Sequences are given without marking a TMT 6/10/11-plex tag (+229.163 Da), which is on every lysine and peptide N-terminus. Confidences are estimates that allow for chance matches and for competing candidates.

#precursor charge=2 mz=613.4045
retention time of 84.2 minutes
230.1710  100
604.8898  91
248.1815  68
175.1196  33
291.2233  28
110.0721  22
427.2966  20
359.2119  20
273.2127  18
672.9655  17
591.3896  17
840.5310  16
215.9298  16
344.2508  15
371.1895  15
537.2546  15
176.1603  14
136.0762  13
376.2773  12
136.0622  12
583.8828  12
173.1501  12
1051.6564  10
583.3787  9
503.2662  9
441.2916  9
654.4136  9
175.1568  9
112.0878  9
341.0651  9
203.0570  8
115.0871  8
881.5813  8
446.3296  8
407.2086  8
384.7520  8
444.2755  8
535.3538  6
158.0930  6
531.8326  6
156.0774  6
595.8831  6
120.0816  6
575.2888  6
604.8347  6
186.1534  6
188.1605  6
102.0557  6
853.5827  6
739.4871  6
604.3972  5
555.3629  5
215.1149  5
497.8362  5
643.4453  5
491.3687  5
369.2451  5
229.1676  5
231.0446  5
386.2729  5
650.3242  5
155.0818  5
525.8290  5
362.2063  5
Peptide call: RTIAPIIGR (very high)
Chemical formula: C52[13C]4H101N16[15N]O13
Monoisotopic mass: 1224.7869 Da
Mass error: +6.1 ppm
Intensity explained: 39%
Bonds covered: 7 of 8
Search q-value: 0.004
Measured neutral mass: 1224.794 Da
Peptide ends: one end was not made by the enzyme
Stretches of unproven order: I3-A4
Labelled peaks: R-NH3 immonium 112.0878; y1-NH3 158.0930; y1 175.1196; y2-NH3 215.1149; cleaved tag 230.1710; b5^2 384.7520; b1 386.2729; b6^2 441.2916; b7^2 497.8362; y5 555.3629; b3-NH3 583.3787; p-H2O^2 604.3972; p-NH3^2 604.8898; b4-NH3 654.4136; y7 739.4871; y8 840.5310; a6 853.5827; b6 881.5813

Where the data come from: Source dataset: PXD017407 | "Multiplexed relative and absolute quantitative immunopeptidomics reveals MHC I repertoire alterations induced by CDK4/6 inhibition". Organism: Homo sapiens. The study develops a quantitative immunopeptidomics platform that uses heavy isotope-coded peptide MHC standards and TMT multiplexing to measure MHC class I peptide repertoire changes. Melanoma cell lines were treated with the CDK4/6 inhibitor palbociclib (1 or 10 µM, 72 h) or DMSO, with three biological replicates per condition pooled into TMT 6-plex runs; interferon-gamma stimulation was also profiled. The digesting enzyme was trypsin. Note that the data were acquired on Q Exactive HF with HCD fragmentation.